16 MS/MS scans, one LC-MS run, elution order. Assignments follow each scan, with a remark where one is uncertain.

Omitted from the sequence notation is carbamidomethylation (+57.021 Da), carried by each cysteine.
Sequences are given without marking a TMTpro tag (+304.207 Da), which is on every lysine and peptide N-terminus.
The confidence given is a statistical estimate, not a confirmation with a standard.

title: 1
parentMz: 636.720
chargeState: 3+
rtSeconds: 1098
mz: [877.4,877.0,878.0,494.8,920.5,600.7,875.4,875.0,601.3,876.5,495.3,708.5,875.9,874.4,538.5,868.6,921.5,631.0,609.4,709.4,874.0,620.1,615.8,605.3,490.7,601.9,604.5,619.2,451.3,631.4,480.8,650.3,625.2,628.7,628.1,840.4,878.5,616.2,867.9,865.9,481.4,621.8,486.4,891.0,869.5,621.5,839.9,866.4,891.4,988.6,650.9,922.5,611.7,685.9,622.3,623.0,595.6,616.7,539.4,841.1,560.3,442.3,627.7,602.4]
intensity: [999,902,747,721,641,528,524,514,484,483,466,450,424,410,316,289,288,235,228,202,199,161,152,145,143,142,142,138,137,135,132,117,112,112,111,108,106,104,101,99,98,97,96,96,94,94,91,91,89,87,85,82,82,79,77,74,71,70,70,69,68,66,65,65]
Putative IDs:
1) KNHPDVASK [0.98]
Calculated monoisotopic mass: 1907.1410 Da
Observed mass: 1907.138 Da
Residues the ladder does not order: K1-H3, P4-D5
Fragment ions: b3++ at 494.8; y6 at 920.5; b5++ at 600.7; y4 at 708.5; y2 at 538.5; y6 iso1 at 921.5; p-H2O+++ at 631.0; y3 at 609.4; y1 at 451.3; b6++ at 650.3; b3 at 988.6; b7++ at 685.9; y2 iso1 at 539.4

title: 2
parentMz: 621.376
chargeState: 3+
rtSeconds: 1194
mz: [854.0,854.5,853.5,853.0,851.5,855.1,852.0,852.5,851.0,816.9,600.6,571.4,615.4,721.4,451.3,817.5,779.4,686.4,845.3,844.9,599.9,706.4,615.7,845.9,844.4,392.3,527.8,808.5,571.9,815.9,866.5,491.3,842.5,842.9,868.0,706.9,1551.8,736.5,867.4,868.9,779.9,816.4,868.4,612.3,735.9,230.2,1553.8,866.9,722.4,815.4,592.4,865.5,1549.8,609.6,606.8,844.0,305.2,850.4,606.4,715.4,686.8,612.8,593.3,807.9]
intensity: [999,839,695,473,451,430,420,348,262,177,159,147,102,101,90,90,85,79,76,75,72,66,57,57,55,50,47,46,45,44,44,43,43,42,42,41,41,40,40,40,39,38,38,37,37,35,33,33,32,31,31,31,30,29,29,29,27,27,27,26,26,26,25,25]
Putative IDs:
1) SVTESGNKK [0.90]
Calculated monoisotopic mass: 1861.1091 Da
Observed mass: 1861.106 Da
Residues the ladder does not order: N7-K8
Fragment ions: y5++ at 571.4; p-H2O+++ at 615.4; b4 at 721.4; y1 at 451.3; y7++ at 686.4; b8++ at 706.4; b1 at 392.3; y4++ at 527.8; b5 at 808.5; b2 at 491.3; y8++ at 735.9; b4 iso1 at 722.4; b3 at 592.4; b6 at 865.5

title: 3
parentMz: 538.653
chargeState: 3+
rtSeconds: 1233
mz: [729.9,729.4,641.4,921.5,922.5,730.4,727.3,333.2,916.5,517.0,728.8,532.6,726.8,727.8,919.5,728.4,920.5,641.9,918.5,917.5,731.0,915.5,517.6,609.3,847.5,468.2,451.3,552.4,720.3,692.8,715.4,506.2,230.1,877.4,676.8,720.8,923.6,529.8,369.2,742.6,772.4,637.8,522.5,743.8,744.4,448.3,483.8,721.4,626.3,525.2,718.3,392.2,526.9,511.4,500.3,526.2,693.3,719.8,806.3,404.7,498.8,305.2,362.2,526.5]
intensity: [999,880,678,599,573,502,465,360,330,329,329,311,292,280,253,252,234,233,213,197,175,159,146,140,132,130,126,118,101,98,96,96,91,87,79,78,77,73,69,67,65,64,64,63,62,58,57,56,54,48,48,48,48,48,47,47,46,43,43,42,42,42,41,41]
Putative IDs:
1) KASALSDASR [0.90]
Calculated monoisotopic mass: 1612.9394 Da
Observed mass: 1612.937 Da
Residues the ladder does not order: S3-D7
Fragment ions: b7++ at 641.4; y3 at 333.2; p-H2O+++ at 532.6; b9++ at 720.3; y9 at 877.4; b8++ at 676.8; y8 at 806.3

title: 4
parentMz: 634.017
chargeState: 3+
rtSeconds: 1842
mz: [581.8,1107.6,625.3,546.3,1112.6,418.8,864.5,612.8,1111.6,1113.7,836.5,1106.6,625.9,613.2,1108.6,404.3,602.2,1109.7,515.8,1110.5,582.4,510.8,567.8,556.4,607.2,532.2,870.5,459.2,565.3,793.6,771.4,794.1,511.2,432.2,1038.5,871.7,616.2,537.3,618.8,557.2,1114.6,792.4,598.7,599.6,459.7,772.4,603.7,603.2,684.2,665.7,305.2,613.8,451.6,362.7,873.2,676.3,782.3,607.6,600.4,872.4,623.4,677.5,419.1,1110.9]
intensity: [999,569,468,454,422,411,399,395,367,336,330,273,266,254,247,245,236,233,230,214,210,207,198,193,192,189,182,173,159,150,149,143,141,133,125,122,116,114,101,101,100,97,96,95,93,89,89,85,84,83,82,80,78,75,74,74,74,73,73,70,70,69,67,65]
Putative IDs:
1) M[Oxidation]LSHQLVSQPGLNR [0.98]
Calculated monoisotopic mass: 1899.0321 Da
Observed mass: 1899.029 Da
Residues the ladder does not order: M1-S3, Q5-L6, V7-S8, Q9-P10, G11-R14
Fragment ions: y11++ at 625.3; y10 at 1111.6; b6++ at 515.8; y5 or y10++ at 556.4; y8 at 870.5; y4 at 459.2; b2 or b7++ at 565.3; y7 or b4-H2O at 771.4; y8 iso1 at 871.7; a2 at 537.3; y6 at 684.2

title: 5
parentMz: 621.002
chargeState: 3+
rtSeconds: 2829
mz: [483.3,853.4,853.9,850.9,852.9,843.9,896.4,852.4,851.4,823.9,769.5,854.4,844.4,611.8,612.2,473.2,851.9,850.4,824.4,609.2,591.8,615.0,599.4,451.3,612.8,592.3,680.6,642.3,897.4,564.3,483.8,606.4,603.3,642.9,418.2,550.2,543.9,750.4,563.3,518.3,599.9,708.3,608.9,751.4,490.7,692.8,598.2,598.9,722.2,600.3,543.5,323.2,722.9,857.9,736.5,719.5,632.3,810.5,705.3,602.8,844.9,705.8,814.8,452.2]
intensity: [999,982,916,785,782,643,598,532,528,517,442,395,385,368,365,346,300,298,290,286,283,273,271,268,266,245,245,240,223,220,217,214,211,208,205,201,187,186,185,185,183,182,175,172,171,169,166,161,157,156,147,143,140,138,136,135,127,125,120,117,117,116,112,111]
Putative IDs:
1) IKDCPWYDR [0.98]
Calculated monoisotopic mass: 1859.9849 Da
Observed mass: 1859.984 Da
Residues the ladder does not order: K2-D3, W6-D8
Fragment ions: b3++ at 483.3; b8++ at 843.9; y6 at 896.4; b5++ at 611.8; y6 iso1 at 897.4; b1 at 418.2; b4++ at 563.3; y5 at 736.5

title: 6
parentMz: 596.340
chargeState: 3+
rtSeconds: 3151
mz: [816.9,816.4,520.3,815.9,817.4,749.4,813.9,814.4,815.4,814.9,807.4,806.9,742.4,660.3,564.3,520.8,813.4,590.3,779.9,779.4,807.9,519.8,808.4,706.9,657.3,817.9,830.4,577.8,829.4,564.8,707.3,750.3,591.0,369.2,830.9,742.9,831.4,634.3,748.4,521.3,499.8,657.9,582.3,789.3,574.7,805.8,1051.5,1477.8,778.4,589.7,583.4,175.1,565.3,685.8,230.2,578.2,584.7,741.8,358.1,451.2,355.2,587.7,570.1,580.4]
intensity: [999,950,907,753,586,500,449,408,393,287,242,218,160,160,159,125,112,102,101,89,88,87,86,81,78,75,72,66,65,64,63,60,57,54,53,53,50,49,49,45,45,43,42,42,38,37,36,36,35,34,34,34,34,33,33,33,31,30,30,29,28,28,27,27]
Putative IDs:
1) KNFEWVAER [0.90]
Calculated monoisotopic mass: 1786.0023 Da
Observed mass: 1785.998 Da
Residues the ladder does not order: N2-F3
Fragment ions: b8++ at 807.4; b7++ at 742.4; y5 at 660.3; b4++ at 564.3; p-H2O+++ at 590.3; b6++ at 706.9; b5++ at 657.3; b1++ at 369.2; y6 at 789.3; y1 at 175.1; y3-NH3 at 358.1

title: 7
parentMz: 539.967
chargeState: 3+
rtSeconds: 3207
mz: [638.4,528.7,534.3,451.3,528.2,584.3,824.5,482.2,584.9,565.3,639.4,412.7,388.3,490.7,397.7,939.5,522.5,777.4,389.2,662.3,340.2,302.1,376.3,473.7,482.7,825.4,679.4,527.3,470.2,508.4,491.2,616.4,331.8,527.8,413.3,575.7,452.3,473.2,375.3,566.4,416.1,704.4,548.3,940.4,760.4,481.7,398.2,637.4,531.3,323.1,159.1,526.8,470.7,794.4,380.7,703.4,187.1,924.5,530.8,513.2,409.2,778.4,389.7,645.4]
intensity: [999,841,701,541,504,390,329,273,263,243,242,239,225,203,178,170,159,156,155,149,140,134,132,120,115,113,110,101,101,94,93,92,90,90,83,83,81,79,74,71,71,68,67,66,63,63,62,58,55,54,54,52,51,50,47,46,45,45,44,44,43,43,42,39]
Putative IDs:
1) AYVWDNNK [0.99]
Calculated monoisotopic mass: 1616.8808 Da
Observed mass: 1616.879 Da
Residues the ladder does not order: Y2-V3
Fragment ions: b3 at 638.4; p-H2O+++ at 534.3; y1 at 451.3; b7++ at 584.3; b4 at 824.5; y2 at 565.3; b3 iso1 at 639.4; b4++ at 412.7; y5++ at 490.7; y4++ at 397.7; b5 at 939.5; y4-NH3 at 777.4; y3-NH3 at 662.3; y3++ at 340.2; b1 at 376.3; b4 iso1 at 825.4; y3 at 679.4; b6++ at 527.3; b5++ at 470.2; y1 iso1 at 452.3; y2 iso1 at 566.4; y2-NH3 at 548.3; b5 iso1 at 940.4; y5-H2O++ at 481.7; y6-H2O++ at 531.3; imm. W at 159.1; y4 at 794.4; y4-NH3 iso1 at 778.4

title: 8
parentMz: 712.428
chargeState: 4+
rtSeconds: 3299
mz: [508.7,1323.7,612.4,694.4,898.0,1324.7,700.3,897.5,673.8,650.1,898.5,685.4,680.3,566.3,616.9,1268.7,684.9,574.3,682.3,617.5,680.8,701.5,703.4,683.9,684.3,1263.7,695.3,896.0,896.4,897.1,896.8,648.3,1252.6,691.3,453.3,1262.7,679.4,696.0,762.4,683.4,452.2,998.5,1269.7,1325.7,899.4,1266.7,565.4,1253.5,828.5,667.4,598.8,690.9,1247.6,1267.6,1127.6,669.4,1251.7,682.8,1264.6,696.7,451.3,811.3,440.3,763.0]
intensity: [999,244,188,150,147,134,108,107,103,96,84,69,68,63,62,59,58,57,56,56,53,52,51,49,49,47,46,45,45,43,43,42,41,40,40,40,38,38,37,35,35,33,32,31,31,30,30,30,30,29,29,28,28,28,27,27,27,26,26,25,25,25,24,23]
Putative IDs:
1) AAKPKDPVEVAQPSEVLR [0.90]
Calculated monoisotopic mass: 2845.6847 Da
Observed mass: 2845.683 Da
Residues the ladder does not order: A1-D6, P7-V8, P13-R18
Fragment ions: b6+++ at 508.7; y12 at 1323.7; y12 iso1 at 1324.7; y6 at 700.3; b11+++ at 673.8; b10+++ at 650.1; y6 iso1 at 701.5; y9 at 998.5; y7 at 828.5; y10 at 1127.6

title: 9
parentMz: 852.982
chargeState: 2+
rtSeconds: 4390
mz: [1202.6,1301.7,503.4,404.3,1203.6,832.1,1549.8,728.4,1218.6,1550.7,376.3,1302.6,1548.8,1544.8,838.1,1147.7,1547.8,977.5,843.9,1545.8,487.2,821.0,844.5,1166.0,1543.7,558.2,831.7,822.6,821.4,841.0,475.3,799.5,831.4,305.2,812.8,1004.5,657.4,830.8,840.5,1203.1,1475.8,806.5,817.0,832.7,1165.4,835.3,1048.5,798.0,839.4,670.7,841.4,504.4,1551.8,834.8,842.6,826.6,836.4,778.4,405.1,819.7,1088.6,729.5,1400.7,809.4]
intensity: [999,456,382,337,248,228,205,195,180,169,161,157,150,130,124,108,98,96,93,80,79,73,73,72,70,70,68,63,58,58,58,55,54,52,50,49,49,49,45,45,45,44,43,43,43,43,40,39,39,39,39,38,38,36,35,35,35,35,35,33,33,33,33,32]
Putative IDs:
1) VVPTFEAVAPQSR [0.99]
Calculated monoisotopic mass: 1703.9531 Da
Observed mass: 1703.949 Da
Residues the ladder does not order: P3-T4, F5-E6, P10-R13
Fragment ions: y11 at 1202.6; y12 at 1301.7; b2 at 503.4; b1 at 404.3; y7 at 728.4; b9 at 1218.6; a1 at 376.3; y12 iso1 at 1302.6; b8 at 1147.7; b6 at 977.5; p-H2O++ at 843.9; y4 at 487.2; y5 at 558.2; a2 at 475.3; y9 at 1004.5; y6 at 657.4; b7 at 1048.5; y8-H2O at 839.4; b2 iso1 at 504.4; b1 iso1 at 405.1; y10-NH3 at 1088.6; y7 iso1 at 729.5

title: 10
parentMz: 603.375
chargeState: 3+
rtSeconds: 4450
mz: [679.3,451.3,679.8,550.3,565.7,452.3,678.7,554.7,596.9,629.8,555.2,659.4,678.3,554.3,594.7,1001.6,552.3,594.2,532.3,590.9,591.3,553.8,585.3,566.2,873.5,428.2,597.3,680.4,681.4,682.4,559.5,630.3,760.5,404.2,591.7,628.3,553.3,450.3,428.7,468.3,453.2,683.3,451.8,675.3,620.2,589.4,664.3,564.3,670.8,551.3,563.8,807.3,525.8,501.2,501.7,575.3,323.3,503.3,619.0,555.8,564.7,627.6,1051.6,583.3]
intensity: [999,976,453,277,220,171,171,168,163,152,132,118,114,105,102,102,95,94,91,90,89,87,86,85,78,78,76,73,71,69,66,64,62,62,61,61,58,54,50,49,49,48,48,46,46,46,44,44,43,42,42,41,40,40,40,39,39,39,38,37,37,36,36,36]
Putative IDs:
1) QLITLQEQVK [0.99]
Calculated monoisotopic mass: 1807.1064 Da
Observed mass: 1807.103 Da
Residues the ladder does not order: Q1-I3
Fragment ions: b9++ at 679.3; y1 at 451.3; y2 at 550.3; b7++ at 565.7; b8++ at 629.8; b3 at 659.4; y3 at 678.3; b6 at 1001.6; y2-H2O at 532.3; b5 at 873.5; b4 at 760.5; y5++ at 468.3; y2 iso1 at 551.3; y7++ at 575.3

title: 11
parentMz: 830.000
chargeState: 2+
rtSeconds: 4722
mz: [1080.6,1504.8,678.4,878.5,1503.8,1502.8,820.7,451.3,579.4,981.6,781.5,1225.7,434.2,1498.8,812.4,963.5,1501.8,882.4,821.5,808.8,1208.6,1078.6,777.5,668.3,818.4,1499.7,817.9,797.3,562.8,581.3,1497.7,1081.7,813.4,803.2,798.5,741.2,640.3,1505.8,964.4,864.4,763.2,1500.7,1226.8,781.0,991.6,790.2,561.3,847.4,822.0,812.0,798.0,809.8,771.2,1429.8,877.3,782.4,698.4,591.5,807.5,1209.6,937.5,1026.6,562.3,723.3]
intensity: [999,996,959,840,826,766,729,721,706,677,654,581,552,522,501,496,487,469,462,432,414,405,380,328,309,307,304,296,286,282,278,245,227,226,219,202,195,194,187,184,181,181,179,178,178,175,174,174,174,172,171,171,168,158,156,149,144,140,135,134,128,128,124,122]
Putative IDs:
1) EFSITVVQK [0.99]
Calculated monoisotopic mass: 1657.9900 Da
Observed mass: 1657.985 Da
Residues the ladder does not order: none
Fragment ions: b7 at 1080.6; y3 at 678.4; y5 at 878.5; p-H2O++ at 820.7; y1 at 451.3; y2 at 579.4; b6 at 981.6; b4 at 781.5; y8 at 1225.7; b1 at 434.2; b6-H2O at 963.5; b5 at 882.4; b8 at 1208.6; y7 at 1078.6; y4 at 777.5; b3 at 668.3; b2 at 581.3; b7 iso1 at 1081.7; a3 at 640.3; b6-H2O iso1 at 964.4; b5-H2O at 864.4; y8 iso1 at 1226.8; y6 at 991.6; y2-H2O at 561.3; b4 iso1 at 782.4; b8 iso1 at 1209.6

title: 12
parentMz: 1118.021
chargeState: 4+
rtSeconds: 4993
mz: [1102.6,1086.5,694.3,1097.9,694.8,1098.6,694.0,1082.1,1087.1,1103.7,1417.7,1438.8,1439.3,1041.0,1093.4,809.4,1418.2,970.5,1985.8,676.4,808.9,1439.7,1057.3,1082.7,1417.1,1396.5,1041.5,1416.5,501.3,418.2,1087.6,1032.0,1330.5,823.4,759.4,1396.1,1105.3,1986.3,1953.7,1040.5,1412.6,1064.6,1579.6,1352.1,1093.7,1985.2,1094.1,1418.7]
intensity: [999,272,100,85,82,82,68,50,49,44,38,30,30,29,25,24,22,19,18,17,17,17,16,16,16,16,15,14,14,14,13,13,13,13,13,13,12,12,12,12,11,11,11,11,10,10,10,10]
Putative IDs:
1) LSGNM[Oxidation]FSTGSGNTYAYGVM[Oxidation]DSGYRPNLSPEEAYDLGRR [0.60]
Observed mass: 4468.055 Da
Fragment ions: y12-H2O++ or y18+++ at 694.3; y19++ at 1097.9; y25-H2O++ at 1439.3; y18++ at 1041.0; b24-H2O++ at 1418.2

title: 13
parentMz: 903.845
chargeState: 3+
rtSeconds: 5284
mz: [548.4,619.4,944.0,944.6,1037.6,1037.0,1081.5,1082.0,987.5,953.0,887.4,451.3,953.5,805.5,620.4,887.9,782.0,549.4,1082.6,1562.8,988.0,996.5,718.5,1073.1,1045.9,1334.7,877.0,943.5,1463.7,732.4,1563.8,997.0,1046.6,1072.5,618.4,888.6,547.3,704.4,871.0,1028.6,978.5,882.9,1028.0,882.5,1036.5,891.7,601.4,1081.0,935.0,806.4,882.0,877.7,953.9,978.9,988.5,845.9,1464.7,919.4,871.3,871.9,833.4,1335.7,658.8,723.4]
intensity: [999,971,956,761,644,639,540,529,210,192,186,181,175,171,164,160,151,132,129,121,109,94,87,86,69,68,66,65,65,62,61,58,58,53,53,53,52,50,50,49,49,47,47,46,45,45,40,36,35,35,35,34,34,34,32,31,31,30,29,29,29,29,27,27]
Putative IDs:
1) GTAGLSQNSTLEVQTLSVAPK [0.99]
Calculated monoisotopic mass: 2708.5206 Da
Observed mass: 2708.513 Da
Residues the ladder does not order: G1-L5, S6-Q7, N8-L11, T15-L16
Fragment ions: y2 at 548.4; y3 at 619.4; b16-H2O++ at 944.0; b18-H2O++ at 1037.0; b19++ at 1081.5; b17-H2O++ at 987.5; b16++ at 953.0; y1 at 451.3; y5 at 805.5; y3 iso1 at 620.4; b13++ at 782.0; y2 iso1 at 549.4; b13 at 1562.8; b17++ at 996.5; y4 at 718.5; b11 at 1334.7; b12 at 1463.7; b12++ at 732.4; b13 iso1 at 1563.8; b5 at 704.4; y3-H2O at 601.4; y5 iso1 at 806.4; b14++ at 845.9; b12 iso1 at 1464.7; b7 at 919.4; b11 iso1 at 1335.7; b12-H2O++ at 723.4

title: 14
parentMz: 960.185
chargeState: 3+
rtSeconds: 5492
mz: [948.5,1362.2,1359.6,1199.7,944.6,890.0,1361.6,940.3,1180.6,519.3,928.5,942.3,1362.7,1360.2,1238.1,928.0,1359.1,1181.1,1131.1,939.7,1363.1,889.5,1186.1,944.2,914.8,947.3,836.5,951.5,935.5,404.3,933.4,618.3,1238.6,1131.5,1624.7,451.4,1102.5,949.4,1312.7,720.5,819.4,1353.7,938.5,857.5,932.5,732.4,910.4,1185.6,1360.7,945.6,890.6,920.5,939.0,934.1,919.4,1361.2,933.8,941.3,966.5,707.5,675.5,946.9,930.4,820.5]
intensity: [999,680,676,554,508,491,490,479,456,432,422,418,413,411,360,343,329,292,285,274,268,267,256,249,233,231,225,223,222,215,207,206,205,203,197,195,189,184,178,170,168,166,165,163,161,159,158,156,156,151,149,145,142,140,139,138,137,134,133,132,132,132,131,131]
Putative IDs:
1) VDVGGSEPASLSYLSFEGATKR [0.90]
Calculated monoisotopic mass: 2877.5369 Da
Observed mass: 2877.533 Da
Residues the ladder does not order: P8-Y13, S15-E17, G18-R22
Fragment ions: b7 at 948.5; y8 at 1199.7; y20++ at 1180.6; b2 at 519.3; y21++ at 1238.1; y19++ at 1131.1; y5 at 836.5; b1 at 404.3; b3 at 618.3; y18++ at 1102.5; b7 iso1 at 949.4; y9 at 1312.7; b6 at 819.4; b5 at 732.4; b10-H2O at 1185.6; a7 at 920.5; y15++ at 966.5; b4 at 675.5; b7-H2O at 930.4

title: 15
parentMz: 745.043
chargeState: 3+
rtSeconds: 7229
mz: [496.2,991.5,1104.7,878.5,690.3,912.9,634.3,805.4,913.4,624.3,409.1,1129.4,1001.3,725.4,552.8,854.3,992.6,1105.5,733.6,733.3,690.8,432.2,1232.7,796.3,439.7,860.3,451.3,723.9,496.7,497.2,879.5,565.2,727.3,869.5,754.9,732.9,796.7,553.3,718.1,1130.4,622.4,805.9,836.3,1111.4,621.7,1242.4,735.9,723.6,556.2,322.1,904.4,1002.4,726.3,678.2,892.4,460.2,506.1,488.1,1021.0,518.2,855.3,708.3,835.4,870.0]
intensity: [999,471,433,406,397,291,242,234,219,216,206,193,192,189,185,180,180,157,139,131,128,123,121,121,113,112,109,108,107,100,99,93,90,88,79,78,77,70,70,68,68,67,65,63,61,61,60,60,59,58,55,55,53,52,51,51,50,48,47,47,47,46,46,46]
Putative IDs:
1) SELLMIIQM[Oxidation]ETQSSM[Oxidation]R [0.99]
Calculated monoisotopic mass: 2232.1125 Da
Observed mass: 2232.107 Da
Residues the ladder does not order: S1-L3, L4-M5, M15-R16
Fragment ions: y4 at 496.2; b6 at 991.5; b7 at 1104.7; b5 at 878.5; b9++ at 690.3; b3 at 634.3; b11++ at 805.4; y5 at 624.3; y3 at 409.1; y9 at 1129.4; y8 at 1001.3; y6 at 725.4; b7++ at 552.8; y7 at 854.3; b6 iso1 at 992.6; b7 iso1 at 1105.5; b8 at 1232.7; b5++ at 439.7; b5 iso1 at 879.5; y9++ at 565.2; b12++ at 869.5; b10++ at 754.9; y9 iso1 at 1130.4; y7-H2O at 836.3; y9-H2O at 1111.4; y10++ at 621.7; y10 at 1242.4; y9-H2O++ at 556.2; y2 at 322.1; y8 iso1 at 1002.4; y6 iso1 at 726.3; b15-H2O++ at 1021.0; y7 iso1 at 855.3; y6-NH3 at 708.3

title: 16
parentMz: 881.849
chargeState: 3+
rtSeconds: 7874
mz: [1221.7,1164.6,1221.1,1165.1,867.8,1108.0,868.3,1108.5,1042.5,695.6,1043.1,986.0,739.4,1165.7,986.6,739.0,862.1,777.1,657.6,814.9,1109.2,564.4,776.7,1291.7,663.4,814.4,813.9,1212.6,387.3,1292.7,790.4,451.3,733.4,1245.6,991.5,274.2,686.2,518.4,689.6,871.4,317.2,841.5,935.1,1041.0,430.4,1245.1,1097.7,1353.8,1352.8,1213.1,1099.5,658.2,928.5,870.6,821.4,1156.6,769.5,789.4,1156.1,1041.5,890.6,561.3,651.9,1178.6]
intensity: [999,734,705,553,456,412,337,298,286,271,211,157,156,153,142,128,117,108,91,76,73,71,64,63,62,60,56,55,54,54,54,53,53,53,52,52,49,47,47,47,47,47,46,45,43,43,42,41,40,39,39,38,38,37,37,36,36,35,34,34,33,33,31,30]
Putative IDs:
1) EDIQIQFLPDHINIVLK [0.90]
Calculated monoisotopic mass: 2642.5293 Da
Observed mass: 2642.525 Da
Residues the ladder does not order: E1-Q4, I5-F7, P9-I12
Fragment ions: b12-H2O++ at 868.3; y6-NH3 at 986.6; y12-H2O++ at 862.1; y2 at 564.4; y4 at 776.7; b8 at 1291.7; y3 at 663.4; b8 iso1 at 1292.7; b4 at 790.4; y1 at 451.3; y10++ at 733.4; y9 iso1 at 1353.8; y9 at 1352.8; y5 at 890.6; b7 at 1178.6

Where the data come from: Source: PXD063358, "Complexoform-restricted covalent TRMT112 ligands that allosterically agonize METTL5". The biological source of the sample is Homo sapiens. Chemical proteomic (activity-based protein profiling) study of bicyclopyrrolidine acrylamide stereoprobes to find proteins they engage stereoselectively in human cancer cells, leading to a TRMT112 ligand that acts only in the METTL5 complex. These runs are fractions of one TMT multiplex from protein-directed ABPP in Ramos cells pretreated with non-alkyne competitors or DMSO and then with stereomatched alkyne probes. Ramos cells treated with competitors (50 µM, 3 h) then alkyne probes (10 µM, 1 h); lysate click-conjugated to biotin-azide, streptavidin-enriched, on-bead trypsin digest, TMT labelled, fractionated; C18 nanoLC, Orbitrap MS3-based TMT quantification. The sample: strain: Ramos; material: cells; extract: streptavidin enrichment of probe-labelled proteins (protein-directed ABPP); method: TMT multiplex, MS3, Orbitrap; multiplexed conditions: DMSO or competitors FWG-1A, FWG-1B, FWG-2A, FWG-2B (50 µM, 3 h) followed by alkyne probes FWG-3A, FWG-3B, FWG-4A, FWG-4B (10 µM, 1 h); fraction: 08. Digestion was done with trypsin. The spectra were recorded with CID fragmentation. Fragments were measured at unit resolution, so match them within 0.5 m/z.